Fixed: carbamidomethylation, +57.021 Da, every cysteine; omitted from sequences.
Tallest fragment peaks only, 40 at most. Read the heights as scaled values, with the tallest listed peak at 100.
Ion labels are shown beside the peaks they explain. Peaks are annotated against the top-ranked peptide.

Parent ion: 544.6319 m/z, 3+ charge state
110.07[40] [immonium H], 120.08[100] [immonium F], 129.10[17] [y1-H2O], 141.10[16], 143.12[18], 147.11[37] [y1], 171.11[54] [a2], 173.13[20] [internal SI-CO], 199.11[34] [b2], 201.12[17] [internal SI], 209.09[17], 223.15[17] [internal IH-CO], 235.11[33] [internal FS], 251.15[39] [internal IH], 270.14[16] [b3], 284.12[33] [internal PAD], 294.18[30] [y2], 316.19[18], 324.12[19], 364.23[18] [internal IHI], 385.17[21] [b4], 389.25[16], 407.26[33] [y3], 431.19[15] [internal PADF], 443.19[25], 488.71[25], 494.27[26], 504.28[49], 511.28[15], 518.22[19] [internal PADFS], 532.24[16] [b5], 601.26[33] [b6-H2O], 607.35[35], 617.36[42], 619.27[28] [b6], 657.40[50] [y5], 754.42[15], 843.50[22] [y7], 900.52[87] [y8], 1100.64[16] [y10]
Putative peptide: TPADFSIGSVIHIFK
Posterior probability: 98%
Molecular formula: C77H118N18O21
Theoretical neutral mass: 1630.8719 Da
Mass error: +1.2 ppm
Share of listed intensity explained: 72%
Backbone bonds with an ion: 11 of 14
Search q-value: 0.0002
Measured neutral mass: 1630.874 Da
Cleavage: one end was not made by the enzyme

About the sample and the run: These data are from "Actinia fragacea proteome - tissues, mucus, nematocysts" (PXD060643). The sample analysed here came from Actinia fragacea. Sample details: extract: SDT buffer protein extract, trypsin digest. Proteins were subjected to digestion with trypsin. Instrument | Q Exactive HF.